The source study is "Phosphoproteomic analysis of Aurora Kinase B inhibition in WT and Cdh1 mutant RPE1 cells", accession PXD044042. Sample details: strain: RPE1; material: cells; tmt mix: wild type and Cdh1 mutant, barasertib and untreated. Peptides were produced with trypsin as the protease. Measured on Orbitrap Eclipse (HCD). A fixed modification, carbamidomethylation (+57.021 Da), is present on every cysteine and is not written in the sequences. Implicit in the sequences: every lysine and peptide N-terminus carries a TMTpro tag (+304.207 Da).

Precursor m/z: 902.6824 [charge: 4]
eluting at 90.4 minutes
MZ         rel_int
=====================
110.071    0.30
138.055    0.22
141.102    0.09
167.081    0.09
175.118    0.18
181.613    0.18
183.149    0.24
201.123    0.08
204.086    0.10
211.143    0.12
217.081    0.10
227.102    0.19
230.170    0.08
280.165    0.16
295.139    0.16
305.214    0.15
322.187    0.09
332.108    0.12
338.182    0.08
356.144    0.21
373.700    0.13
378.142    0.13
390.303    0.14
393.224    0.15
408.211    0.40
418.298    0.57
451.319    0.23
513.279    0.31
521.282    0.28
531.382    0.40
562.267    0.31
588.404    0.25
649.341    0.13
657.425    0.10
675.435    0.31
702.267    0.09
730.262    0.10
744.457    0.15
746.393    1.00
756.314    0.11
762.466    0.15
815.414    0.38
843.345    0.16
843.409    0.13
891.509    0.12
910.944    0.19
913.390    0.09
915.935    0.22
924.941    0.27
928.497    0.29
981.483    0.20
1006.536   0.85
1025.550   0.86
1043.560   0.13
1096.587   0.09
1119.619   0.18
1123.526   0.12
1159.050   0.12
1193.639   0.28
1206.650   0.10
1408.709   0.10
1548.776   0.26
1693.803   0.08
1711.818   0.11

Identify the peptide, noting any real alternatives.
LLGSSEDLSSDSESHLPEEPAPLS[Phospho]PQQAFR - very strong, 99%

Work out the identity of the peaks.
immonium H	110.071
y1	175.118
int LP-28	183.149
int LS	201.123
int LP	211.143
int SE	217.081
int PE	227.102
whole tag	305.214
y2	322.187
int SED	332.108
int SHL	338.182
int PEE	356.144
y6^2+	373.700
int PLS[Phospho]	378.142
a1	390.303
y3	393.224
y7-98^2+	408.211
b1	418.298
y9-98^2+	513.279
y4	521.282
b2	531.382
y9^2+	562.267
b3	588.404
y5	649.341
b4-18	657.425
b4	675.435
b5-18	744.457
y6	746.393
b5	762.466
y7-98	815.414
b6	891.509
y7	913.390
b15-18^2+	915.935
b15^2+	924.941
y8-98	928.497
b16^2+	981.483
b7	1006.536
y9-98	1025.550
y10-98	1096.587
b8	1119.619
y9	1123.526
b19^2+	1159.050
y11-98	1193.639
b9	1206.650
b11	1408.709
y14-98	1548.776
b14-18	1693.803
b14	1711.818

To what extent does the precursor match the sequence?
Calculated m/z 902.6836 implies an error of -1.3 ppm.

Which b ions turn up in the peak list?
b1, b2, b3, b4, b5, b6, b7, b8, b9, b11, b14, b15, b16 and b19.